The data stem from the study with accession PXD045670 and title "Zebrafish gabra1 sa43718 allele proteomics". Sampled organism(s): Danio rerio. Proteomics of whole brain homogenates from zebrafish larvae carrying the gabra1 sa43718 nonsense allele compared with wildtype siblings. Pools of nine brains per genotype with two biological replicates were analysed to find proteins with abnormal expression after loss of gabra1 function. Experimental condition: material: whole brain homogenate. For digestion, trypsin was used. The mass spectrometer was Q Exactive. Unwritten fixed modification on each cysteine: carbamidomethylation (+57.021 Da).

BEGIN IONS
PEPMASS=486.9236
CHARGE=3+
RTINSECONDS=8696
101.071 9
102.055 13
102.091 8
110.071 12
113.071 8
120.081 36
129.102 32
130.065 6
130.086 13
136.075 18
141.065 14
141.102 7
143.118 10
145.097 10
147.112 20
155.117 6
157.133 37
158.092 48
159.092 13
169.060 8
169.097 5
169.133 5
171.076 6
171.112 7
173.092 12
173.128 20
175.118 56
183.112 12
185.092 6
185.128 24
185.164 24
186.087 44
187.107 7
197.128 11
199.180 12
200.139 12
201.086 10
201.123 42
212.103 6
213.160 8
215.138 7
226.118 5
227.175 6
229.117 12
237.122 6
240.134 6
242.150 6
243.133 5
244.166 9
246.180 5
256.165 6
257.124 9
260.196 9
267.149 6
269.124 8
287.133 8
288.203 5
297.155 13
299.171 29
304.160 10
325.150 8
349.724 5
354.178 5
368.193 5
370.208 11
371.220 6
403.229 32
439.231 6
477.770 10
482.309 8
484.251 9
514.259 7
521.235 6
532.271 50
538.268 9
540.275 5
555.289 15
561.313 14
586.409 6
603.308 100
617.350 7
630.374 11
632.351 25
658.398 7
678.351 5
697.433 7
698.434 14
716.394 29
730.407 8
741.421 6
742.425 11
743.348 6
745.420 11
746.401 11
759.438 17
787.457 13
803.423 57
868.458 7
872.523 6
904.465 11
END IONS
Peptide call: NAIANATSLAEVER (prob. 0.99)
Mods: none | Mass error: +1.1 ppm | Species: Danio rerio | Observed mass: 1457.749 Da
Assignments: 603.308 (y5) | 803.423 (y7) | 175.118 (y1) | 532.271 (y4) | 158.092 (a2) | 186.087 (b2) | 403.229 (y3) | 299.171 (b3) | 716.394 (y6) | 555.289 (b6) | 102.055 (immonium E) | 904.465 (y8) | 370.208 (b4) | 304.160 (y2) | 257.124 (int ANA) | 484.251 (b5) | 169.060 (b2-NH3) | 287.133 (y2-NH3) | 514.259 (y4-H2O) | 256.165 (int AIA)